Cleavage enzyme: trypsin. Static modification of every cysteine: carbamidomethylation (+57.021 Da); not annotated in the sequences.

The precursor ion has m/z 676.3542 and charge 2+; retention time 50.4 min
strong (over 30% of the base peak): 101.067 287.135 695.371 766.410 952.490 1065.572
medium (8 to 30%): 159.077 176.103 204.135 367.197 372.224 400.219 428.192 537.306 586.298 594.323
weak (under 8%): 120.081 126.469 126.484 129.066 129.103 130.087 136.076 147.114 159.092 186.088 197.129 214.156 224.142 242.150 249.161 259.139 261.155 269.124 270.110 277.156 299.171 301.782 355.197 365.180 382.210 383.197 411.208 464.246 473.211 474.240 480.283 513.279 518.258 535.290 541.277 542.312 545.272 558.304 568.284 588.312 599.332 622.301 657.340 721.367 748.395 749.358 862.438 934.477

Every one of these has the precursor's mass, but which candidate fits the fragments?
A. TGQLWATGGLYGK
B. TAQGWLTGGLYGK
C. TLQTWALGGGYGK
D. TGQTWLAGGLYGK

Answer A: TGQLWATGGLYGK.

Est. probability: 0.99
Fragment annotation: 129.10 y1-18 | 130.09 y1-17 | 136.08 imm. Y | 147.11 y1 | 159.08 b2 | 159.09 imm. W | 186.09 internal-GQ | 204.14 y2 | 214.16 internal-QL-28 | 242.15 internal-QL | 249.16 internal-LY-28 | 259.14 a3 | 269.12 b3-18 | 270.11 b3-17 | 277.16 internal-LY | 287.14 b3 | 299.17 internal-GQL | 367.20 y3 | 372.22 a4 | 382.21 b4-18 | 383.20 b4-17 | 400.22 b4 | 480.28 y4 | 537.31 y5 | 558.30 a5 | 568.28 b5-18 | 586.30 b5 | 588.31 y11-18^2+ | 594.32 y6 | 657.34 b6 | 695.37 y7 | 748.40 y8-18 | 766.41 y8 | 934.48 y9-18 | 952.49 y9 | 1065.57 y10